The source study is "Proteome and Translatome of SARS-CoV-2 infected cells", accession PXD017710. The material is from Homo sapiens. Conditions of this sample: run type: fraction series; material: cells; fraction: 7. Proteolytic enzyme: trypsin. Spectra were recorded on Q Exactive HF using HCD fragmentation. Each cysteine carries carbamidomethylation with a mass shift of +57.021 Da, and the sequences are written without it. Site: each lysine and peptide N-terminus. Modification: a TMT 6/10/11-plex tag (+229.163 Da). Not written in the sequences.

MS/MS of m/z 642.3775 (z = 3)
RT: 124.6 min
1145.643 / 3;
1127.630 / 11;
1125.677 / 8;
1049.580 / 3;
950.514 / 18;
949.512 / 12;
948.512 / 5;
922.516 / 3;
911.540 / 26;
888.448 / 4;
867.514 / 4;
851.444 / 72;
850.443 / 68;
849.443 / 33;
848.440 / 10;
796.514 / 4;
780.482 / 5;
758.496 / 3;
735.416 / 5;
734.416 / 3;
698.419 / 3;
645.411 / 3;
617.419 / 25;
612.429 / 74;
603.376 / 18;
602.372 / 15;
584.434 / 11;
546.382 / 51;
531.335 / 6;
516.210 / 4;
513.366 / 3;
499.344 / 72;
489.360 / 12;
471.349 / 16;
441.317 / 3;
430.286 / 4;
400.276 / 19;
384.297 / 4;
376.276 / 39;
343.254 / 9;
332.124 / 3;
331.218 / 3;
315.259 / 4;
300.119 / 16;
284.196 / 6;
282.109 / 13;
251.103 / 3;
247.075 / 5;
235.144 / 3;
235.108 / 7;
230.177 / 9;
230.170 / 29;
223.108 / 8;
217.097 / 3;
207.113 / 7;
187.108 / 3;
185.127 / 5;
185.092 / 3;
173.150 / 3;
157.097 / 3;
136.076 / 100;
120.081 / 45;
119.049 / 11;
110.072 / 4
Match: LGVIPSDFSYAGLK, probability 99%
Modified residues: only the fixed ones
Error: +1.6 ppm
Protein match: Pseudouridylate synthase PUS7L (PUS7L, Q9H0K6)
Taxon: Homo sapiens
Residues the ladder does not order: P5-S6
Annotation:
1145.643 / 3 [b9];
1127.630 / 11 [b9-18];
1125.677 / 8 [?];
1049.580 / 3 [?];
950.514 / 18 [?];
949.512 / 12 [?];
948.512 / 5 [?];
922.516 / 3 [?];
911.540 / 26 [b7];
888.448 / 4 [?];
867.514 / 4 [y6];
851.444 / 72 [?];
850.443 / 68 [?];
849.443 / 33 [?];
848.440 / 10 [?];
796.514 / 4 [b6];
780.482 / 5 [y5];
758.496 / 3 [?];
735.416 / 5 [?];
734.416 / 3 [?];
698.419 / 3 [?];
645.411 / 3 [?];
617.419 / 25 [y4];
612.429 / 74 [b4];
603.376 / 18 [?];
602.372 / 15 [?];
584.434 / 11 [a4];
546.382 / 51 [y3];
531.335 / 6 [?];
516.210 / 4 [?];
513.366 / 3 [?];
499.344 / 72 [b3];
489.360 / 12 [y2];
471.349 / 16 [a3];
441.317 / 3 [?];
430.286 / 4 [?];
400.276 / 19 [b2];
384.297 / 4 [?];
376.276 / 39 [y1];
343.254 / 9 [b1];
332.124 / 3 [?];
331.218 / 3 [?];
315.259 / 4 [a1];
300.119 / 16 [int. PSD];
284.196 / 6 [?];
282.109 / 13 [int. PSD-18];
251.103 / 3 [int. SY];
247.075 / 5 [?];
235.144 / 3 [?];
235.108 / 7 [int. FS];
230.177 / 9 [?];
230.170 / 29 [intact tag];
223.108 / 8 [int. SY-28];
217.097 / 3 [int. FS-18];
207.113 / 7 [int. FS-28];
187.108 / 3 [?];
185.127 / 5 [?];
185.092 / 3 [int. PS];
173.150 / 3 [?];
157.097 / 3 [int. GV];
136.076 / 100 [imm. Y];
120.081 / 45 [imm. F];
119.049 / 11 [?];
110.072 / 4 [?]